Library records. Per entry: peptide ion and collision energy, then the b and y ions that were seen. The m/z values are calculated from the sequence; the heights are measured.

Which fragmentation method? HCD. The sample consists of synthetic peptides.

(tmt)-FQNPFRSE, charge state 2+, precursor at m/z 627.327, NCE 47
-----
148.0604=9 y1;
235.0925=12 y2;
377.2386=59 b1;
391.1936=13 y3;
505.2972=83 b2;
510.2849=2 b6²⁺;
538.2620=2 y4;
619.3401=100 b3;
635.3148=25 y5;
716.3929=4 b4;
749.3577=8 y6;
863.4613=4 b5;
877.4163=4 y7
-----

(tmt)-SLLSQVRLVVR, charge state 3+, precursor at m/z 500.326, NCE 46
-----
175.1190=98 y1;
274.1874=13 y2;
317.2022=52 b1;
321.7241=2 y5²⁺;
371.2583=3 y6²⁺;
373.2558=18 y3;
430.2863=100 b2;
435.2876=4 y7²⁺;
478.8036=4 y8²⁺;
486.3398=32 y4;
507.3189=48 b7²⁺;
535.3456=5 y9²⁺;
543.3704=53 b3;
563.8609=11 b8²⁺;
591.8877=5 y10²⁺;
613.3951=12 b9²⁺;
630.4024=26 b4;
662.9293=4 b10²⁺;
758.4610=19 b5;
857.5294=7 b6;
869.5679=2 y7;
956.6000=3 y8;
1069.6841=4 y9
-----

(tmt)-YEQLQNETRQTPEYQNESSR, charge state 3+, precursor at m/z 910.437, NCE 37
-----
175.1190=57 y1;
262.1510=12 y2;
349.1830=60 y3;
393.2336=37 b1;
478.2256=11 y4;
522.2761=55 b2;
555.2465=9 y9²⁺;
592.2686=16 y5;
650.3347=75 b3;
696.3595=38 b9²⁺;
720.3271=15 y6;
747.8502=10 y12²⁺;
760.3887=9 b10²⁺;
763.4188=58 b4;
798.3741=100 y13²⁺;
810.9126=29 b11²⁺;
862.8953=8 y14²⁺;
883.3904=61 y7;
891.4774=50 b5;
919.9168=8 y15²⁺;
923.9603=71 b13²⁺;
983.9461=14 y16²⁺;
1005.5203=40 b6;
1012.4330=8 y8;
1040.4882=13 y17²⁺;
1069.5212=22 b15²⁺;
1104.5175=19 y18²⁺;
1109.4858=85 y9;
1126.5427=16 b16²⁺;
1134.5629=25 b7;
1169.0387=32 y19²⁺;
1191.0640=11 b17²⁺;
1210.5334=17 y10;
1278.0961=24 b19²⁺;
1338.5920=14 y11
-----

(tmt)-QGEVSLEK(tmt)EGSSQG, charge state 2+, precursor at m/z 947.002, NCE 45
-----
291.1299=1 y3;
358.2288=54 b1;
415.2502=33 b2;
544.2928=100 b3;
643.3613=38 b4;
665.3926=3 b8²⁺;
729.9139=3 b9²⁺;
730.3933=47 b5;
758.4246=2 b10²⁺;
843.4774=14 b6;
921.4839=9 y7;
972.5200=22 b7;
1050.5265=4 y8;
1163.6106=3 y9;
1250.6426=2 y10
-----

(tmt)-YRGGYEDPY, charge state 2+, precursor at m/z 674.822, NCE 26
-----
279.1339=5 y2;
478.2454=2 b6²⁺;
535.7589=100 b7²⁺;
584.2852=2 b8²⁺;
1070.5105=4 b7
-----

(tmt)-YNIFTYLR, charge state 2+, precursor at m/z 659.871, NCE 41
-----
175.1190=100 y1;
288.2030=9 y2;
393.2336=29 b1;
451.2664=10 y3;
507.2765=85 b2;
552.3140=10 y4;
620.3605=81 b3;
699.3824=16 y5;
767.4290=49 b4;
812.4665=10 y6;
868.4766=42 b5;
926.5094=19 y7;
1031.5399=6 b6
-----